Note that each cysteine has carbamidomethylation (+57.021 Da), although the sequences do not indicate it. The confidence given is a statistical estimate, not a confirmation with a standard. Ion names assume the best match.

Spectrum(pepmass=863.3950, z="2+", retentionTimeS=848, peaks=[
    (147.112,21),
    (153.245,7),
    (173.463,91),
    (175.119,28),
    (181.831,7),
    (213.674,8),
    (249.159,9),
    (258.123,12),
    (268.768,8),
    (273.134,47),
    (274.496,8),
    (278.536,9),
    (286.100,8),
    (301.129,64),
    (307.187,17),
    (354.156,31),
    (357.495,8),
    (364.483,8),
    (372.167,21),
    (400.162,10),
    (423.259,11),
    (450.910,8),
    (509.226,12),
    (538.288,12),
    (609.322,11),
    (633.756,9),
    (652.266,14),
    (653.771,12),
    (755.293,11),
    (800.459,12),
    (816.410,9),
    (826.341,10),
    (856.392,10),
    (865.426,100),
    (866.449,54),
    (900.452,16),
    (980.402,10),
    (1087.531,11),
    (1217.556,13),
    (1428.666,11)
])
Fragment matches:
147.112,y1
273.134,a2
301.129,b2
354.156,b3-H2O
372.167,b3
423.259,y3
509.226,b4
538.288,y4
609.322,y5
652.266,b12^2
755.293,b6
900.452,y8
980.402,b9
1217.556,y11
Best match: HYAHMDAPGHADYIK - secure
Error: +1.5 ppm; Backbone bonds with an ion: 10 of 14; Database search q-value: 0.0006

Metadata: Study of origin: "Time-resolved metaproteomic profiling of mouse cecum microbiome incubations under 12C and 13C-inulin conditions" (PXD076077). Digested with trypsin. Which instrument and fragmentation? Orbitrap Fusion and HCD.